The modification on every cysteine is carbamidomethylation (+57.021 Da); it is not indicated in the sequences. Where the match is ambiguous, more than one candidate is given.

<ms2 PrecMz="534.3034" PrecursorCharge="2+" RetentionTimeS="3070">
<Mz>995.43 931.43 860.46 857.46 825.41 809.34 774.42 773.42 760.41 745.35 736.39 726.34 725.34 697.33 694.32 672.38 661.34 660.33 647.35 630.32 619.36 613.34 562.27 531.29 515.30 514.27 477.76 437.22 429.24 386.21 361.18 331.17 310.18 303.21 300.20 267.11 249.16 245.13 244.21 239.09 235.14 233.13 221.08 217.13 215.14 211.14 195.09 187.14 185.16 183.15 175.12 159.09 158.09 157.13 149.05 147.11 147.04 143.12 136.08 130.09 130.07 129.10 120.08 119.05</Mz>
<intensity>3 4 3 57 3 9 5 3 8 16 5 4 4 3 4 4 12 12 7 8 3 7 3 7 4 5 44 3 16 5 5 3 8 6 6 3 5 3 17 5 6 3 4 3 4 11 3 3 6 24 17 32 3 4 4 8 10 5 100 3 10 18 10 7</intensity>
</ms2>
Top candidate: IPPFVQPNR - 0.99
Mods: none | Chemical formula: C50H78N14O12 | Calculated monoisotopic mass: 1066.5924 Da | Precursor error: -0.1 ppm | Backbone bonds with an ion: 7 of 8 | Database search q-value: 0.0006 | Species: Entamoeba histolytica | Stretches of unproven order: P7-N8
Annotation: 120.08 = immonium F, 158.09 = y1-NH3, 175.12 = y1, 183.15 = a2, 211.14 = b2, 386.21 = y3, 429.24 = y7++, 477.76 = y8++, 514.27 = y4, 613.34 = y5, 760.41 = y6, 857.46 = y7

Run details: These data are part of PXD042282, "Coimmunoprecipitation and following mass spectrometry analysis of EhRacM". Sample organism: Entamoeba histolytica HM-1:IMSS. Conditions of this sample: strain: HM-1:IMSS; material: trophozoites; genotype: empty vector (pEhEx-HA mock); treatment: DSP crosslinking; medium: BIS medium; extract: anti-HA co-immunoprecipitation eluate. The digestion used trypsin. Instrument for these spectra: Orbitrap Fusion Lumos.